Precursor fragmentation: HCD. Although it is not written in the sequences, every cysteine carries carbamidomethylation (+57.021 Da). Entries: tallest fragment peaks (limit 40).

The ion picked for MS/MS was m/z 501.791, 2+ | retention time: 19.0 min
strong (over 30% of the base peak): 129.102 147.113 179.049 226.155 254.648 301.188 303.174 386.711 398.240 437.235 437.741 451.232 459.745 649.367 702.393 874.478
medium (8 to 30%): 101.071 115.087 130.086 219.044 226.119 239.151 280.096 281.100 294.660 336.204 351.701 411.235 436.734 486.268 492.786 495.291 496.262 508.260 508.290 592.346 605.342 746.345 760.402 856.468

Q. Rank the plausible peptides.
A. {"KPQGPPPPGK": 0.99}

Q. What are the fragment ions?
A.
mz,ion
101.071,imm(Q)
129.102,y1-H2O+
130.086,y1-NH3+
147.113,y1+
226.119,internal PQ
226.155,b2+
254.648,b5++
294.660,b6-NH3++
301.188,y3+
303.174,b6++
336.204,b3-H2O+
351.701,b7++
398.240,y4+
411.235,b4+
437.741,y9++
492.786,prec-H2O++
495.291,y5+
508.290,b5+
592.346,y6+
605.342,b6+
649.367,y7+
702.393,b7+
760.402,y8-NH3+
856.468,b9+
874.478,y9+

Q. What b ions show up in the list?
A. b2, b4, b5, b6, b7 and b9.

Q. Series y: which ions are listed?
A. y1, y3, y4, y5, y6, y7 and y9.

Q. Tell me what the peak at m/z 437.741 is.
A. The signal at m/z 437.741 is annotated y9++: the last 9 residues (PQGPPPPGK), charge 2+.